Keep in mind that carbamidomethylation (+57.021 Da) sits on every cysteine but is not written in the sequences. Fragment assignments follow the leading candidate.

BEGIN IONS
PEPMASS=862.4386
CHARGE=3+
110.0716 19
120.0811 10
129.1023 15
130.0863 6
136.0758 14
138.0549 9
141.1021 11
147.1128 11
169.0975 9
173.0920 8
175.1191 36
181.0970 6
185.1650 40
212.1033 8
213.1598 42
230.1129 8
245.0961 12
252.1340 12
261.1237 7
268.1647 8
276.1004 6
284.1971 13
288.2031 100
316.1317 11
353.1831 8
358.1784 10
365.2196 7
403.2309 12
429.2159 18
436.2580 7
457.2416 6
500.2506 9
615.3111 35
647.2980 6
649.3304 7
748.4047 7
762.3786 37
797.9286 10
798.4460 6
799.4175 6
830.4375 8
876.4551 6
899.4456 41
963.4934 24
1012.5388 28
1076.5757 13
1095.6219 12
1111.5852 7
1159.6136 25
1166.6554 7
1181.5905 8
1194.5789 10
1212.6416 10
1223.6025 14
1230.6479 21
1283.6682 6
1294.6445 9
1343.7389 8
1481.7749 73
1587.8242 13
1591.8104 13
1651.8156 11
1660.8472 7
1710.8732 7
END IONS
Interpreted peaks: imm H (110.0716) | imm F (120.0811) | int. AT (173.0920) | y1 (175.1191) | a2 (185.1650) | int. QT-18 (212.1033) | b2 (213.1598) | int. QT (230.1129) | int. M(+15.99)Q (276.1004) | b3 (284.1971) | y2 (288.2031) | y3 (403.2309) | y4-18 (500.2506) | y5 (615.3111) | y6 (762.3786) | y7 (899.4456) | y9 (1111.5852) | y10 (1212.6416) | y11 (1283.6682) | y13 (1481.7749) | y14-18 (1591.8104) | y15 (1710.8732)
Best candidate: VLATSM(+15.99)QQTQPTATVLHFPDDIR (0.99)
PTMs: oxidation on M6; Elemental formula: C112H181N31O37S; Bonds covered: 13 of 22; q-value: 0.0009; Order not fixed by the main ion series: V1-L2, T4-Q8, T9-Q10, P11-T12, V15-L16, P19-D20

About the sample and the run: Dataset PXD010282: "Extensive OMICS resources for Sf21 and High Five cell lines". The study covers Spodoptera frugiperda and Trichoplusia ni. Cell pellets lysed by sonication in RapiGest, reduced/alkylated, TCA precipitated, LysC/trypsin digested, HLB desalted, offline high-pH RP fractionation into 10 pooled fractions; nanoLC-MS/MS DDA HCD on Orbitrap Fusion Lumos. Sample conditions: strain: Sf21; material: cells; extract: tryptic peptides, high pH reversed-phase prefractionated; method: MaxQuant Andromeda peak list, HCD FTMS. The proteins were cleaved with trypsin. Fragments with a clear isotope pattern were recalculated as singly charged ions.